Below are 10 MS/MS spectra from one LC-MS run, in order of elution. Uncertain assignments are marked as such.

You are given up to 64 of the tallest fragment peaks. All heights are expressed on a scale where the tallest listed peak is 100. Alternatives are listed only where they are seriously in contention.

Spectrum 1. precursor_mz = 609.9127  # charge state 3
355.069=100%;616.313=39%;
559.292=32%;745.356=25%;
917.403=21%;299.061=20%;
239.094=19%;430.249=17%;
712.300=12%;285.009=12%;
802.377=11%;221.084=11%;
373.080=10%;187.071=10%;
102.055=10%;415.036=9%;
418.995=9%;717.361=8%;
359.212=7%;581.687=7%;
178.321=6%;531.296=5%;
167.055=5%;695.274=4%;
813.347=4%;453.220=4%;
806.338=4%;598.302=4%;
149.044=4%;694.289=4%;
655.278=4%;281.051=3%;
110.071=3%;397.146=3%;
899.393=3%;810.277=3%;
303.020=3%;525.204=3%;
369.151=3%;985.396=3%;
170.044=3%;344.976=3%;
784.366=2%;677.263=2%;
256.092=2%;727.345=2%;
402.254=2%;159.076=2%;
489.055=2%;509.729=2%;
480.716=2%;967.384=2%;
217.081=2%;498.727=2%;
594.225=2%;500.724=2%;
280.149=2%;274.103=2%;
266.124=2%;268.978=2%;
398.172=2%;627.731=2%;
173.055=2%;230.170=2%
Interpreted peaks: y1-H2O at 102.055 | H immonium at 110.071 | cleaved tag at 230.170 | b1 at 359.212 | int(GSDH) at 397.146 | a2 at 402.254 | b2 at 430.249 | a3 at 531.296 | b3 at 559.292 | b4-H2O at 598.302 | b4 at 616.313 | a5 at 717.361 | b5-H2O at 727.345 | b5 at 745.356 | b6-H2O at 784.366 | b6 at 802.377 | b7-NH3 at 899.393 | y10-H3PO4 at 985.396
Possible identities:
- [TMT6plex]-EAEGEGNTGSDHQS[Phospho]T, probability 40%
- [TMT6plex]-EAEGEGNTGS[Phospho]DHQST, probability 15%
- [TMT6plex]-EAEGEGNT[Phospho]GSDHQST, probability 10%
- [TMT6plex]-EAEGEGNTGSDHQST[Phospho], probability 10%
- something unlisted, probability 25%
Positional isomers that this scan does not fully resolve.

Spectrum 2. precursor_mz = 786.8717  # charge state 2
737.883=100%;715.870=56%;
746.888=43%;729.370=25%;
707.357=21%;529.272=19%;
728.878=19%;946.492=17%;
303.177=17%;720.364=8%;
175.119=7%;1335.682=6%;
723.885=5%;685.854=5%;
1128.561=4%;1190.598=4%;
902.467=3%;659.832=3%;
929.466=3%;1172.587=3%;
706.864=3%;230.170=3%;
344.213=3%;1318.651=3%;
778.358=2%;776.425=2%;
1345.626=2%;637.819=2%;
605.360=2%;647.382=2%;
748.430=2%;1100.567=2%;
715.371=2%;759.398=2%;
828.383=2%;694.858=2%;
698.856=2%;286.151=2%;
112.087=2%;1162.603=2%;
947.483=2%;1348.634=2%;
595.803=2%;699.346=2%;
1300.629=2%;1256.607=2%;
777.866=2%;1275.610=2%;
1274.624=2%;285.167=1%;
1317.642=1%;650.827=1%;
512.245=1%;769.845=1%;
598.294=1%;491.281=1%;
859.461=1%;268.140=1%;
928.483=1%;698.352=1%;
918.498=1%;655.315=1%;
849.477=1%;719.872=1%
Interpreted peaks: R-NH3 immonium at 112.087 | y1 at 175.119 | cleaved tag at 230.170 | y2-H2O at 285.167 | y2-NH3 at 286.151 | y2 at 303.177 | b1 at 344.213 | b2 at 491.281 | y4-NH3 at 512.245 | y4 at 529.272 | y5-H3PO4 at 598.294 | b3 at 647.382 | b9-H3PO4++ at 650.827 | y6-H3PO4 at 699.346 | parent-H3PO4++ at 737.883 | a4 at 748.430 | b4-NH3 at 759.398 | b4 at 776.425 | parent-H2O++ at 777.866 | parent-NH3++ at 778.358 | y7-H3PO4 at 828.383 | b5-H2O at 859.461 | b6-H3PO4 at 946.492 | b8-H3PO4 at 1172.587
Possible identities:
- [TMT6plex]-NFRETS[Phospho]PEQR, probability 95%
Modified residues: a TMT 6/10/11-plex tag on the N-terminus and phosphorylation on S6 | Bonds covered: 7 of 9 | Termini: one end was not made by the enzyme

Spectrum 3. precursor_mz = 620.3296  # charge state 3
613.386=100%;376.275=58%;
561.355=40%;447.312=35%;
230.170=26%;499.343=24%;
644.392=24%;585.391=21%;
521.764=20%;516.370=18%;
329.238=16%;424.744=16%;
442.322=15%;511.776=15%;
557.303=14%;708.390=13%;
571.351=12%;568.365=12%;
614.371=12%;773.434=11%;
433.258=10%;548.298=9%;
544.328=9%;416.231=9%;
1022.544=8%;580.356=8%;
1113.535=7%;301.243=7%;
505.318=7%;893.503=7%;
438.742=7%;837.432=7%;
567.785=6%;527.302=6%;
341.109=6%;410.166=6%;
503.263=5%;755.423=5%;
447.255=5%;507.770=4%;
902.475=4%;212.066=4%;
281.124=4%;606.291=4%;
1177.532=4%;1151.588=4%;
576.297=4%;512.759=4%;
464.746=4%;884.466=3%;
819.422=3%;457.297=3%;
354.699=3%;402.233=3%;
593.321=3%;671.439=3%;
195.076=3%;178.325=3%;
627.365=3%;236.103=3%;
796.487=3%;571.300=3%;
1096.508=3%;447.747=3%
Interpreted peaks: cleaved tag at 230.170 | int(NPS[Dehydrated]) at 281.124 | a1 at 301.243 | b1 at 329.238 | y4++ at 354.699 | y1 at 376.275 | int(PS[Dehydrated]NE) at 410.166 | b2 at 442.322 | y2 at 447.312 | b3 at 499.343 | y3-NH3 at 544.328 | y3 at 561.355 | a4 at 585.391 | b4 at 613.386 | y4-CH4SO at 644.392 | y4 at 708.390 | y5-CH4SO at 773.434 | y5-H2O at 819.422 | y5 at 837.432 | b7 at 893.503 | y6-CH4SO at 902.475 | b8 at 1022.544 | b9 at 1151.588
Possible identities:
- [TMT6plex]-VLGNPS[Dehydrated]NEEM[Oxidation]NAK[TMT6plex], probability 85%
- something unlisted, probability 15%
Modified residues: a TMT 6/10/11-plex tag on the N-terminus, dehydration on S6, oxidation on M10 and a TMT 6/10/11-plex tag on K13 | Bonds covered: 10 of 12

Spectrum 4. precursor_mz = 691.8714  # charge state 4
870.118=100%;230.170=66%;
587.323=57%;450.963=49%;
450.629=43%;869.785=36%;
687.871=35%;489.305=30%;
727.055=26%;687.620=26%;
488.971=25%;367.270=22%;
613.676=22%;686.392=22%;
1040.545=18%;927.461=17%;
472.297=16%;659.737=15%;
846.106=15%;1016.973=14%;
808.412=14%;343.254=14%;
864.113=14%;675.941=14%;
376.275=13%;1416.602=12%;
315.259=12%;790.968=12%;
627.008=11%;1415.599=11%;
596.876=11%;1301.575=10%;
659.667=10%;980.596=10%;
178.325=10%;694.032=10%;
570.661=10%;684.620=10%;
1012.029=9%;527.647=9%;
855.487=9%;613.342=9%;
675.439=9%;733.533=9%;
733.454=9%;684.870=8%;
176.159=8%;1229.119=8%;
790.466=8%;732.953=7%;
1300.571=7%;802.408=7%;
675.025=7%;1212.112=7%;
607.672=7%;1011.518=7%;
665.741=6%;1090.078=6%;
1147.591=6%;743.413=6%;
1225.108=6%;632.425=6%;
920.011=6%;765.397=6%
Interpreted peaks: cleaved tag at 230.170 | a1 at 315.259 | b1 at 343.254 | y2++ at 367.270 | y1 at 376.275 | y6+++ at 450.629 | y6+++ isotope at 450.963 | b2 at 472.297 | y7+++ at 488.971 | y7+++ isotope at 489.305 | b3 at 587.323 | y10+++ at 613.342 | y6++ at 675.439 | y6++ isotope at 675.941 | b4 at 686.392 | parent-NH3++++ at 687.620 | parent-NH3++++ isotope at 687.871 | y7++ at 732.953 | y7++ isotope at 733.454 | y2 at 733.533 | b5 at 743.413 | y8++ at 790.466 | y8++ isotope at 790.968 | b7 at 927.461 | b10 at 1300.571 | b10 isotope at 1301.575 | b11 at 1415.599 | b11 isotope at 1416.602
Possible identities:
- [TMT6plex]-IEDVGS[Dehydrated]DEEDDSGK[TMT6plex]DK[TMT6plex]K[TMT6plex], probability 60%
- [TMT6plex]-IEDVGSD[Dehydrated]EEDDSGK[TMT6plex]DK[TMT6plex]K[TMT6plex], probability 20%
- [TMT6plex]-IEDVGSDE[Dehydrated]EDDSGK[TMT6plex]DK[TMT6plex]K[TMT6plex], probability 5%
- [TMT6plex]-IEDVGSDEE[Dehydrated]DDSGK[TMT6plex]DK[TMT6plex]K[TMT6plex], probability 5%
Positional isomers that this scan does not fully resolve.

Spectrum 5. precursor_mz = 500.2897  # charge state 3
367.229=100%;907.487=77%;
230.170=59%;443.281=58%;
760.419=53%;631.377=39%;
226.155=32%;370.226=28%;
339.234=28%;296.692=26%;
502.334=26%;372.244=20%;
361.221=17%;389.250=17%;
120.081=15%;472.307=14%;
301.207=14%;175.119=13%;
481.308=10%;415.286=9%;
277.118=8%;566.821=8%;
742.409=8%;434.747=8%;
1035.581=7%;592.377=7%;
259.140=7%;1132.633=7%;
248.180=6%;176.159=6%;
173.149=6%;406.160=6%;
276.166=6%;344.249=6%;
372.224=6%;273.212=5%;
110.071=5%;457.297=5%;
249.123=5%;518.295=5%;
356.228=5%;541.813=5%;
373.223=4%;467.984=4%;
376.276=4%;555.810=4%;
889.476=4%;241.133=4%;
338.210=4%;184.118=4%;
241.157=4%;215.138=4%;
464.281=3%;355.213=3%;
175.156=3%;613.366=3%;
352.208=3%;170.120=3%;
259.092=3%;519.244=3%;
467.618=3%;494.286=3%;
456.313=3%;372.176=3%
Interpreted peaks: H immonium at 110.071 | F immonium at 120.081 | y1 at 175.119 | int(LT) at 215.138 | cleaved tag at 230.170 | int(FE-CO) at 249.123 | int(EE) at 259.092 | y2-NH3 at 259.140 | y2 at 276.166 | int(FE) at 277.118 | b3++ at 296.692 | b4-H2O++ at 361.221 | b4++ at 370.226 | int(EEI) at 372.176 | y3-NH3 at 372.224 | y3 at 389.250 | int(FEE) at 406.160 | b5++ at 434.747 | parent-H2O+++ at 494.286 | y4 at 502.334 | int(FEEI) at 519.244 | b7++ at 555.810 | b3 at 592.377 | y5-H2O at 613.366 | y5 at 631.377 | y6-H2O at 742.409 | y6 at 760.419 | y7-H2O at 889.476 | y7 at 907.487
Possible identities:
- HPK[TMT6plex]FEEILTR, probability 99%
Modified residues: a TMT 6/10/11-plex tag on K3 | Bonds covered: 7 of 9

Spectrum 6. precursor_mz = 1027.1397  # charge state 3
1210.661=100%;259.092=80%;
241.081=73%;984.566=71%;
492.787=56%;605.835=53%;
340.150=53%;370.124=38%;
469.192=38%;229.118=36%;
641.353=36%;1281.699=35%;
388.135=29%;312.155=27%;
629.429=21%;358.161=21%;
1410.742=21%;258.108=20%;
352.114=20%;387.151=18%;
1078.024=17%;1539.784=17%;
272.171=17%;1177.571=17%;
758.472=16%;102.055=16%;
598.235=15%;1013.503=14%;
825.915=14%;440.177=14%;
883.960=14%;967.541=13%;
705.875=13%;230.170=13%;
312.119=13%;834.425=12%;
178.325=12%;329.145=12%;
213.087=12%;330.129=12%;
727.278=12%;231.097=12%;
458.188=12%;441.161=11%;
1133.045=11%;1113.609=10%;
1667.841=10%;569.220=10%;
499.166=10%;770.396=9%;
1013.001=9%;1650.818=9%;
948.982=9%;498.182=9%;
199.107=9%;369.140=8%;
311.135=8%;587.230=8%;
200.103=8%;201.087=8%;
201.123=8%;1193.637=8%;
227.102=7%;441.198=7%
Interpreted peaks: E immonium at 102.055 | cleaved tag at 230.170
Possible identities:
- [TMT6plex]-NHVGEK[TMT6plex]SYAC[Methylthio]TDC[Methylthio]GEVFYC[Methylthio]K[TMT6plex] selected as M+1, probability 30%
- something unlisted, probability 70%

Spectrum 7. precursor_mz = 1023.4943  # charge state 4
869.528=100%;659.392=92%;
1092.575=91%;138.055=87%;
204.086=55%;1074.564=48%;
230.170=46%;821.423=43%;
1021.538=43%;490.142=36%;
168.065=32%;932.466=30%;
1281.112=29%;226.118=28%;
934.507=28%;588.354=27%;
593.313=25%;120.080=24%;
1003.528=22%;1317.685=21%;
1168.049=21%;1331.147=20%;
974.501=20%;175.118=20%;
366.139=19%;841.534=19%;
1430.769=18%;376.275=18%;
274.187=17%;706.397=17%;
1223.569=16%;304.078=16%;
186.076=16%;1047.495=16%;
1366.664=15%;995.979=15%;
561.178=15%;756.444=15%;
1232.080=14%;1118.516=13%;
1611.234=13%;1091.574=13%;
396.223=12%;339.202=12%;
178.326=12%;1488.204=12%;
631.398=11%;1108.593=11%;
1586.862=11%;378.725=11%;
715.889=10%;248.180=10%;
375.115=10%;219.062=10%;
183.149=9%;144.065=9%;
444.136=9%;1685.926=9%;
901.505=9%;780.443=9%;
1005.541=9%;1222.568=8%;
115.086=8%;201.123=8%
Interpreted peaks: y1 at 175.118 | int(GAP) at 226.118 | cleaved tag at 230.170 | y2 at 274.187 | int(PC[Methylthio]G) at 304.078 | int(GAPI) at 339.202 | int(PC[Methylthio]GA) at 375.115 | int(PC[Methylthio]GAD) at 490.142 | int(PC[Methylthio]GADA) at 561.178 | b4 at 588.354 | a5 at 631.398 | b5 at 659.392 | b6 at 756.444 | a7 at 841.534 | b7 at 869.528 | y8 at 932.466 | y17++ at 995.979 | y9 at 1047.495 | y21-NH3++ at 1223.569 | y21++ at 1232.080 | y23++ at 1331.147 | y24++ at 1366.664 | y27++ at 1488.204 | y29++ at 1611.234
Possible identities:
- [TMT6plex]-VTTGAPIPC[Methylthio]GADAVVQ[Deamidated]VEDTELIRESDDGTEELEVR selected as M+1, probability 75%
- [TMT6plex]-VTTGAPIPC[Methylthio]GADAVVQVEDTELIRESDDGTEELEVR selected as M+2, probability 15%
The extra dalton could be deamidation or an isotope peak.

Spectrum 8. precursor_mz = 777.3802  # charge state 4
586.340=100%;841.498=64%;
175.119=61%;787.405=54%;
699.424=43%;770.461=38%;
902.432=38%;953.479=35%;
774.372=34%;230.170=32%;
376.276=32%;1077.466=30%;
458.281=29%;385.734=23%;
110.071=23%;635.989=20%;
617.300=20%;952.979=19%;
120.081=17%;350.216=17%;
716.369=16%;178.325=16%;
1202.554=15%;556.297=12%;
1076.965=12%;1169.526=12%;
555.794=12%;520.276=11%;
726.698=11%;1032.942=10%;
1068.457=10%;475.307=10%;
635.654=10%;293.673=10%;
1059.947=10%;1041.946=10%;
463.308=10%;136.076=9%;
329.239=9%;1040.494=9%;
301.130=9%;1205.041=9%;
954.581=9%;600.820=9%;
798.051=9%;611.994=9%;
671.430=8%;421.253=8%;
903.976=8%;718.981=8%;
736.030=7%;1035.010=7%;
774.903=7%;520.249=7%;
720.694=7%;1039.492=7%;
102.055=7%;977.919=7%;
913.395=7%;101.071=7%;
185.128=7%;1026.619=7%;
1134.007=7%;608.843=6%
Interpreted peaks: Q immonium at 101.071 | E immonium at 102.055 | H immonium at 110.071 | Y immonium at 136.076 | y1 at 175.119 | int(IA) at 185.128 | cleaved tag at 230.170 | int(YH) at 301.130 | b1 at 329.239 | b2 at 458.281 | y9++ at 520.249 | b3 at 586.340 | y5 at 617.300 | a4 at 671.430 | b4 at 699.424 | y6 at 716.369 | b5 at 770.461 | y7 at 787.405 | b6 at 841.498 | y8 at 902.432 | b7 at 954.581 | y17-NH3++ at 1032.942 | y9 at 1039.492 | y18-NH3++ at 1068.457 | y18++ at 1076.965 | y18++ isotope at 1077.466 | y10 at 1202.554
Possible identities:
- [TMT6plex]-VEQIAAIAQELNELDYHDAVNVNDR and a potassium ion in place of a proton (+37.956 Da), position not fixed by the fragments, probability 90%

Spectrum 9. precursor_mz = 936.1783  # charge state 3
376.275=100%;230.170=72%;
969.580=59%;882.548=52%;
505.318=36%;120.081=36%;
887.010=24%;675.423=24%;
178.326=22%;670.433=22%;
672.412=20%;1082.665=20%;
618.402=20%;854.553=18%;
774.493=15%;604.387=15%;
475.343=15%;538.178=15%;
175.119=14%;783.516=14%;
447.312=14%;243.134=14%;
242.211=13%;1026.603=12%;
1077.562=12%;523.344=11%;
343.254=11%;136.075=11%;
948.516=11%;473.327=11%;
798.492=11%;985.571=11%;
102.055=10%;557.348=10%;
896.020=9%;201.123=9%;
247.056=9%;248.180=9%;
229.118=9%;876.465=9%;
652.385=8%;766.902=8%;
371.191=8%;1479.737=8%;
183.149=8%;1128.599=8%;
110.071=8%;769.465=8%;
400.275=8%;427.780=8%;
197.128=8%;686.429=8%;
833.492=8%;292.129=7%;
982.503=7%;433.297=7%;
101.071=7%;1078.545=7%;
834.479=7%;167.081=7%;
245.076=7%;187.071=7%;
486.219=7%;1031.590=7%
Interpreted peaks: Q immonium at 101.071 | E immonium at 102.055 | Y immonium at 136.075 | cleaved tag at 230.170 | b1 at 343.254 | int(QLE) at 371.191 | y1 at 376.275 | y2 at 475.343 | int(PC[Methylthio]YQ) at 538.178 | y3 at 604.387 | b4 at 672.412 | y4 at 675.423 | b5 at 769.465 | y5 at 774.493 | a6 at 854.553 | b6 at 882.548 | y8 at 1031.590 | b8 at 1128.599
Possible identities:
- [TMT6plex]-LSLEPLPC[Methylthio]YQLELDAAVAEVK[TMT6plex] selected as M+1, probability 99%
Modified residues: a TMT 6/10/11-plex tag on the N-terminus, methylthio (MMTS) blocking on C8 and a TMT 6/10/11-plex tag on K21 | Bonds covered: 11 of 20

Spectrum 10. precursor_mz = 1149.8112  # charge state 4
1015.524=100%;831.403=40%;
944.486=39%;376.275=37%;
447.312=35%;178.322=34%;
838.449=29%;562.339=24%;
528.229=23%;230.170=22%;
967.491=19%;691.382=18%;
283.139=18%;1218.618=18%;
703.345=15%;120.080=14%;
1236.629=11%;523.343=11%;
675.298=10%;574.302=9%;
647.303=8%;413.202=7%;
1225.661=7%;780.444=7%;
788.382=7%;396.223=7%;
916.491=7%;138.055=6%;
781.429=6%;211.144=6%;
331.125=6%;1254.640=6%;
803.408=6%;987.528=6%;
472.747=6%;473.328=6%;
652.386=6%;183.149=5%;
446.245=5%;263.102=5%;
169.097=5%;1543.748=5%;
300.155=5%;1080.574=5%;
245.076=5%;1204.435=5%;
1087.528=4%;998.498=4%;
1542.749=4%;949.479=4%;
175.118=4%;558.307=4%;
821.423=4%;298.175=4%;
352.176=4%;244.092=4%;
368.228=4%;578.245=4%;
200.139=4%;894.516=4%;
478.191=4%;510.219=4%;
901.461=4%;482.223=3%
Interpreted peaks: F immonium at 120.080 | int(AP) at 169.097 | int(PL-CO) at 183.149 | int(PL) at 211.144 | cleaved tag at 230.170 | int(QD) at 244.092 | int(ED) at 245.076 | int(DF) at 263.102 | int(PAN) at 283.139 | int(PLS) at 298.175 | int(LDA) at 300.155 | int(SQD) at 331.125 | y1 at 376.275 | int(PANI) at 396.223 | int(PLSD) at 413.202 | b2 at 446.245 | y2 at 447.312 | int(SQDF) at 478.191 | int(PLSDD) at 528.229 | y3 at 562.339 | b3 at 574.302 | int(PLSDDF) at 675.298 | y4 at 691.382 | b4 at 703.345 | a5 at 803.408 | y5-NH3 at 821.423 | b5 at 831.403 | y5 at 838.449 | a6 at 916.491 | b6 at 944.486 | y6-H2O at 949.479 | y6 at 967.491 | a7 at 987.528 | b7-NH3 at 998.498 | b7 at 1015.524 | y7 at 1080.574 | b9 at 1225.661 | y9-H2O at 1236.629 | y9 at 1254.640 | b12 at 1542.749 | b12 isotope at 1543.748
Possible identities:
- [TMT6plex]-ESQEQLAPLSDDFLLDALSQDFSS[Phospho]PANISSLEFEDAK[TMT6plex] selected as M+1, probability 55%
- [TMT6plex]-ESQEQLAPLSDDFLLDALSQDFS[Phospho]SPANISSLEFEDAK[TMT6plex] selected as M+1, probability 15%
- [TMT6plex]-ESQEQLAPLSDDFLLDALS[Phospho]QDFSSPANISSLEFEDAK[TMT6plex] selected as M+1, probability 15%
- something unlisted, probability 15%
Positional isomers that this scan does not fully resolve.

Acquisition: In terms of species, the sample is from Mus musculus. Conditions of this sample: strain: C57BL/6J; material: quadriceps muscle; extract: TiO2 phosphopeptide enrichment (acetyl-lysine flow-through); sex: female; mixed groups: young, aged, aged + Corylin, pooled reference. The protease here was trypsin. MS/MS acquired on Orbitrap Fusion Lumos.